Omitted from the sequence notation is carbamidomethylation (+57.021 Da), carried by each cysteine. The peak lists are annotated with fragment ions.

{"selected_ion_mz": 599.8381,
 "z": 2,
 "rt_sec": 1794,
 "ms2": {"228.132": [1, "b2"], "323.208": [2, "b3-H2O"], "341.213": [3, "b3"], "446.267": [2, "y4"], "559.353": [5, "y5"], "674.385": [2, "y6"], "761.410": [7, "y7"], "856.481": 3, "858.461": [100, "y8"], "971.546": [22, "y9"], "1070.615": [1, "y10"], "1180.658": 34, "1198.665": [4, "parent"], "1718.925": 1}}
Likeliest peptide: QVIPSDILSAR (prob. 99%)
Molecular formula: C52H91N15O17; Calculated monoisotopic mass: 1197.6717 Da; Cleavages seen: 7 of 10; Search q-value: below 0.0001; Source protein: Glycine cleavage system P protein (PDIGIT_LOCUS13125, A0A9W4UR72); Observed mass: 1197.662 Da

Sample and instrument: Sample source (organism): Periconia digitata. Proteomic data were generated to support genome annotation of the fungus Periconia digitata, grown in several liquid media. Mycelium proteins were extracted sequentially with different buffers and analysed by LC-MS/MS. The sample: strain: Y3 (CNCM I-4278); material: mycelium. Protein digestion was performed with trypsin. Data were collected on timsTOF Pro.